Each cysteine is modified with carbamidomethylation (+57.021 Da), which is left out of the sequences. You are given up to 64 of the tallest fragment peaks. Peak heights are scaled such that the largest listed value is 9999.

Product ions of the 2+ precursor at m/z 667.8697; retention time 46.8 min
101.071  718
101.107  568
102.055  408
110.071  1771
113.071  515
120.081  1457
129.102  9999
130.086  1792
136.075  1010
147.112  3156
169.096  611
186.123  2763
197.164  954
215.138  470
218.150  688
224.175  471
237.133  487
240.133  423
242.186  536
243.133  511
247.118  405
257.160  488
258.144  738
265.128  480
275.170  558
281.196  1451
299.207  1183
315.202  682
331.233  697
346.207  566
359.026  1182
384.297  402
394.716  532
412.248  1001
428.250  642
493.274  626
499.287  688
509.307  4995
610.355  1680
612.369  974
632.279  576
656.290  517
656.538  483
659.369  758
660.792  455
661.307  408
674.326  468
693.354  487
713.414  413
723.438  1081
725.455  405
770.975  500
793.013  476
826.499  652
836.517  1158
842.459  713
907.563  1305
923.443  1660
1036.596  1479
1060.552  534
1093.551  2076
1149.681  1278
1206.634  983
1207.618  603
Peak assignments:
y1-H2O+ 129.10
y1+ 147.11
y1-NH3+ 130.09
imm F 120.08
y11+ 1206.63
y2-NH3+ 258.14
imm Q 101.07
b8+ 842.46
y4+ 493.27
a1+ 101.11
y3+ 346.21
y2+ 275.17
y2-H2O+ 257.16
imm E 102.06
Best candidate: KATLETPTFAQK (0.90)
PTMs: none | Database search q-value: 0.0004 | Species: Homo sapiens | Termini: one end was not made by the enzyme | Order not shown by the fragments: A2-T8

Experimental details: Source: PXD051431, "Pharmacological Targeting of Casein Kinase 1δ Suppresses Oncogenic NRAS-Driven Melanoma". Organism of origin: Homo sapiens. The sample: material: cells; treatment: bait: FLAG-S-USP46; extract: tandem affinity purification (anti-FLAG then S-protein). Proteins were digested with trypsin. Spectra were acquired by HCD fragmentation; the instrument was Q Exactive.